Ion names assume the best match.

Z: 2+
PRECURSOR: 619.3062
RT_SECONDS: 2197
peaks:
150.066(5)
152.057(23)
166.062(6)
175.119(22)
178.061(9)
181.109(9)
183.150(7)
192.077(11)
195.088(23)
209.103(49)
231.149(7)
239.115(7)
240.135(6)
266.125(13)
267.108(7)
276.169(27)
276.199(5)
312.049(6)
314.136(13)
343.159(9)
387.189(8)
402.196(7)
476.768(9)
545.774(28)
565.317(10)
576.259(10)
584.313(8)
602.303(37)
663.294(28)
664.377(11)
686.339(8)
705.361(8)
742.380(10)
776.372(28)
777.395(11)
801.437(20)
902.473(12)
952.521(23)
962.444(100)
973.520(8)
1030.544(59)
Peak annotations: b2+ at 276.169; y3-H2O+ at 387.189; y10++ at 545.774; y5+ at 576.259; y6+ at 663.294; y7+ at 776.372; b9+ at 962.444
Ranking:
* FKGEISGNEEK: 0.99
Chemical formula: C53H84N14O20 | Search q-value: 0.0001 | Organism: Ruegeria pomeroyi | Observed mass: 1236.598 Da | Order not fixed by the main ion series: G3-E4, G7-E9, E10-K11
Probably mixed in: AHGATHVINYR, 2+, precursor 619.82. Ions: y1+ at 175.119; b2+ at 209.103; b3+ at 266.125; y5+ at 664.377; y6+ at 801.437; y8+ at 973.520; y9+ at 1030.544

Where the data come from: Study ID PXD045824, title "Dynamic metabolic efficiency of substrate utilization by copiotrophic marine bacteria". The study's record names Alteromonas macleodii and Ruegeria pomeroyi DSS-3. Recorded for this sample: strain: DSS-3; material: cells; medium: acetate. Digestion: trypsin. Spectra were acquired on Orbitrap Fusion.